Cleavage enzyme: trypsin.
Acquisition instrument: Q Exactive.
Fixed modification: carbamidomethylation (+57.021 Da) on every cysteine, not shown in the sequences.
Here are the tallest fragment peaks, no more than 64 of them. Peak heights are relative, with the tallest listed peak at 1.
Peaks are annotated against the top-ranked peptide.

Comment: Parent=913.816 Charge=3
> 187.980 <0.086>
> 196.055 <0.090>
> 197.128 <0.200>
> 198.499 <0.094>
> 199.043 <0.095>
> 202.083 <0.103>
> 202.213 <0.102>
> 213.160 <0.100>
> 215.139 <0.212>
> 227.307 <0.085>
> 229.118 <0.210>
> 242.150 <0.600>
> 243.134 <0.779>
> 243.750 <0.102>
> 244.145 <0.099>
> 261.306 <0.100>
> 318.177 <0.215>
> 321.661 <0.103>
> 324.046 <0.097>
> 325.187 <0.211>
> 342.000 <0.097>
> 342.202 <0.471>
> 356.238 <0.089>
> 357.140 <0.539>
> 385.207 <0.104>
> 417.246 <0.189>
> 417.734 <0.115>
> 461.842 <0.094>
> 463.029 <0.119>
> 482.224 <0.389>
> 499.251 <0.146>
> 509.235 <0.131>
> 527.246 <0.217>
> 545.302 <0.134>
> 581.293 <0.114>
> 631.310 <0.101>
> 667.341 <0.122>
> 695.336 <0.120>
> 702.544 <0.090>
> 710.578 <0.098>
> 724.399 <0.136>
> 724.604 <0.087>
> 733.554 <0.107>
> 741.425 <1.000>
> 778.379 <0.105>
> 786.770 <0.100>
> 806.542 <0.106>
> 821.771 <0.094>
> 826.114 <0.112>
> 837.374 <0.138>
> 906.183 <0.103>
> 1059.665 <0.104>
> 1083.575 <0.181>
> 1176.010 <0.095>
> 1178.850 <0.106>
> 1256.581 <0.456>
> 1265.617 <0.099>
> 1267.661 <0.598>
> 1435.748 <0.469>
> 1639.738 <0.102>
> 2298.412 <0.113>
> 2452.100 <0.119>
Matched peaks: 318.177 (y3 +GNK) | 417.246 (y4 +V) | 545.302 (y5 +Q) | 741.425 (y7 +PV) | 1083.575 (y11) | 1267.661 (y13 +PS) | 1435.748 (y15 +PA) | 242.150 (b3 +GIA) | 724.399 (y7-NH3) | 325.187 (PVQ internal) | 357.140 (PSGD internal) | 527.246 (PSGDGL internal)
Interpretation: GIAINSSYASNLLPAPSGDGLPVQVGNK, probability 0.90
Modifications: none; Share of listed intensity explained: 38%; Cleavages seen: 8 of 27; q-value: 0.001